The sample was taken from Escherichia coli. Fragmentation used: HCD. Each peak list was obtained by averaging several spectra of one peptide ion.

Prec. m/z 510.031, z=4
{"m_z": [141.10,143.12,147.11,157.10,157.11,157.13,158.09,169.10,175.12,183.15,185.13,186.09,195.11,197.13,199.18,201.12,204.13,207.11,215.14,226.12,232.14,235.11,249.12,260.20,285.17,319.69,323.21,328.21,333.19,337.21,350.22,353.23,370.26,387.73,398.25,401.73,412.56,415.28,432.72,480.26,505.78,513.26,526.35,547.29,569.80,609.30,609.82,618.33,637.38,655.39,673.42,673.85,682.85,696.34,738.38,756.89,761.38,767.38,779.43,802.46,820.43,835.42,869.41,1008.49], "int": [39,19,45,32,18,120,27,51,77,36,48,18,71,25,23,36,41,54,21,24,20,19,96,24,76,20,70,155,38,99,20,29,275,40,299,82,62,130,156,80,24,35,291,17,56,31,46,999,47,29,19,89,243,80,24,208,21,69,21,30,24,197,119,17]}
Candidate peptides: {"RAGIKFEPIRPYEFTGR": "99%"}
PTMs: none
Theoretical neutral mass: 2036.0956 Da
Matched intensity: 65%
Backbone bonds with an ion: 13 of 16
From protein: Sulfite reductase [NADPH] hemoprotein beta-component (cysI, P17846)
Order not fixed by the main ion series: R1-G3, P11-Y12
Fragment matches:
| m/z | ion |
|---|---|
| 175.12 | y1 |
| 232.14 | y2 |
| 333.19 | y3 |
| 480.26 | y4 |
| 609.30 | y5 |
| 869.41 | y7 |
| 513.26 | y8^2 |
| 569.80 | y9^2 |
| 618.33 | y10^2 |
| 412.56 | y10^3 |
| 682.85 | y11^2 |
| 820.43 | y13^2 |
| 547.29 | y13^3 |
| 285.17 | b3 |
| 398.25 | b4 |
| 526.35 | b5 |
| 673.42 | b6 |
| 337.21 | b6^2 |
| 802.46 | b7 |
| 401.73 | b7^2 |
| 779.43 | b13^2 |
| 157.11 | y1-H2O |
| 158.09 | y1-NH3 |
| 1008.49 | y8-NH3 |
| 609.82 | y10-NH3^2 |
| 673.85 | y11-H2O^2 |
| 328.21 | b6-H2O^2 |
| 370.26 | a4 |
| 505.78 | precursor-NH3^4 |
| 249.12 | internal FT |